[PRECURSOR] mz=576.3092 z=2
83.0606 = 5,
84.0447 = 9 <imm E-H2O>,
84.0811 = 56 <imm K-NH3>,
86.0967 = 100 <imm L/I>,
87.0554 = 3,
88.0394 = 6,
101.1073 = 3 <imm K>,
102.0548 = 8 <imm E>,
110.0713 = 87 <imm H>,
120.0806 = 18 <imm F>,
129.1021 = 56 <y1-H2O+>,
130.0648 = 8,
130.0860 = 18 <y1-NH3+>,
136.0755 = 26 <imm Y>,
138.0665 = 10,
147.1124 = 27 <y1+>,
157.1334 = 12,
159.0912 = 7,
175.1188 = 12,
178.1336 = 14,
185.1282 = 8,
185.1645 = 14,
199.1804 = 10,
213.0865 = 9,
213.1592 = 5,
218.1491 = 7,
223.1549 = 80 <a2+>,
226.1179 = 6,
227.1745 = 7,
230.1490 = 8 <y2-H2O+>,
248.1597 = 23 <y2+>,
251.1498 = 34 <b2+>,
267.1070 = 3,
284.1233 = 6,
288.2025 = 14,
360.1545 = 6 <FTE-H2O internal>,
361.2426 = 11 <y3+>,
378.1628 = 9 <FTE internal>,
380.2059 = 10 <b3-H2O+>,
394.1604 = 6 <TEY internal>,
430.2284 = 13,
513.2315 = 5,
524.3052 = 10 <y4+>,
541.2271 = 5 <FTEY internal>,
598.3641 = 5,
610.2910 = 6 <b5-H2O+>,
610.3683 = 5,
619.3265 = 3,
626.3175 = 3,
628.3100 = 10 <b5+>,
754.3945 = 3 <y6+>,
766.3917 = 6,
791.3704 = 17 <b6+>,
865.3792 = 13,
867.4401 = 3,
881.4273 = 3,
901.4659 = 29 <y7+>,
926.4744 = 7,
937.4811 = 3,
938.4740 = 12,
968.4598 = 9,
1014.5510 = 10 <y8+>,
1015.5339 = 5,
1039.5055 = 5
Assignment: HIFTEYLTK
Assignment confidence: 99%
Precursor error: +1.4 ppm
Share of listed intensity explained: 72%
Backbone bonds with an ion: 7 of 8
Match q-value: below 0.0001
Taxon: Mytilus edulis
Order not fixed by the main ion series: T4-E5

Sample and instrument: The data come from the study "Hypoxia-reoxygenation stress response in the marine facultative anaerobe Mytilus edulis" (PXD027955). Derived from Mytilus edulis. Digestive gland mitochondria; Pro-Q Diamond phosphoprotein enrichment; short SDS-PAGE, in-gel reduction, alkylation, trypsin digestion, StageTip cleanup; nano-LC reversed phase ESI-MS/MS on Q Exactive Plus, label-free. Recorded for this sample: material: digestive gland mitochondria; extract: phosphoprotein enrichment; treatment: hypoxia-reoxygenation (10 min anoxia, 15 min reoxygenation). Cleaved with trypsin.